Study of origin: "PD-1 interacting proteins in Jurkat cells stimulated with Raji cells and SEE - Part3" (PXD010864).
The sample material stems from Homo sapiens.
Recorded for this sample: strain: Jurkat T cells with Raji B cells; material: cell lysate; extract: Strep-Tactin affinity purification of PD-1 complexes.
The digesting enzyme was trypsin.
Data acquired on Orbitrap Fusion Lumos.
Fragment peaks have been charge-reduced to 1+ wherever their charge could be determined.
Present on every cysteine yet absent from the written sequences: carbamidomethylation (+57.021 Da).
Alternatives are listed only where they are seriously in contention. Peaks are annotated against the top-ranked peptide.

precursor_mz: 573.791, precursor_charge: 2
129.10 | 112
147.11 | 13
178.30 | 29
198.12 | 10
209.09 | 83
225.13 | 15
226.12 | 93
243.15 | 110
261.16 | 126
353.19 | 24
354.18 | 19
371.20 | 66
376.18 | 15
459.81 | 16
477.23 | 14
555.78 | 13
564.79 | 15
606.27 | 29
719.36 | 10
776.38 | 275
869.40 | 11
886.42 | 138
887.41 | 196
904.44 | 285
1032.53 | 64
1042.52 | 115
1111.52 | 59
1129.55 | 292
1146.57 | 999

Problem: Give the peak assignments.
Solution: y(1)-H2O at 129.10, y(1) at 147.11, b(2)-H2O at 225.13, b(2)-NH3 at 226.12, b(2) at 243.15, y(2) at 261.16, b(3)-H2O at 353.19, b(3)-NH3 at 354.18, b(3) at 371.20, y(3) at 376.18, y(4) at 477.23, parent-H2O++ at 564.79, y(5) at 606.27, y(6) at 719.36, y(7) at 776.38, b(8)-NH3 at 869.40, b(8) at 886.42, y(8)-NH3 at 887.41, y(8) at 904.44, y(9) at 1032.53, parent at 1146.57

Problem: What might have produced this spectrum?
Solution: NKQGLETDNK
Confidence: firm
Alternative assignments: -

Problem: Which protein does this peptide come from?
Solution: Myosin-10 (MYH10, P35580), residues 1225 to 1234.

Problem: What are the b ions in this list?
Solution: b2, b3 and b8.

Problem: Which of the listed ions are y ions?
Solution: y1, y2, y3, y4, y5, y6, y7, y8 and y9.

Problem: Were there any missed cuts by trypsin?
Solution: 1 (after K2).